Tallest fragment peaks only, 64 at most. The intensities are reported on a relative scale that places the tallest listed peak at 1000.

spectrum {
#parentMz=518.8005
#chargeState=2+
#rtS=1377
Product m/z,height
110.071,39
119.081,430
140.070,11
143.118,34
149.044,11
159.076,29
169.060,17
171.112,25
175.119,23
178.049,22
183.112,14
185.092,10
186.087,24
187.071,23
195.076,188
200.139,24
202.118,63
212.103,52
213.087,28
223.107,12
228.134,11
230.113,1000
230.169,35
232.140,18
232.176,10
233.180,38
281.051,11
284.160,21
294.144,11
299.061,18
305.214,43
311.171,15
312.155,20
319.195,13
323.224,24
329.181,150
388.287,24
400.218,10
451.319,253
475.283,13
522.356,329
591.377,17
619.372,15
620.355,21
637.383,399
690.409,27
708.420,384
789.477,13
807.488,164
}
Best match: TQVADAK[TMTpro]
Est. probability: 0.99
Calculated mass: 1035.5885 Da
Backbone bonds with an ion: 5 of 6
From protein: Inter-alpha-trypsin inhibitor heavy chain H2 (ITIH2, P19823)
Marked peaks: y1 451.319, y2 522.356, y3 637.383, y4 708.420, y5 807.488, b2 230.113, b3 329.181, b4 400.218, y3-H2O 619.372, y3-NH3 620.355, y4-H2O 690.409, y5-H2O 789.477, b2-H2O 212.103, b2-NH3 213.087, b3-H2O 311.171, b3-NH3 312.155, a2 202.118, internal VA-CO 143.118, internal AD-CO 159.076, internal VA 171.112, internal AD 187.071, internal QV-CO 200.139, internal QV 228.134, whole tag 305.214

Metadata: Taxonomy: Homo sapiens. Digestion: trypsin. Tandem mass spectra were obtained on Orbitrap Exploris 480 by means of HCD fragmentation.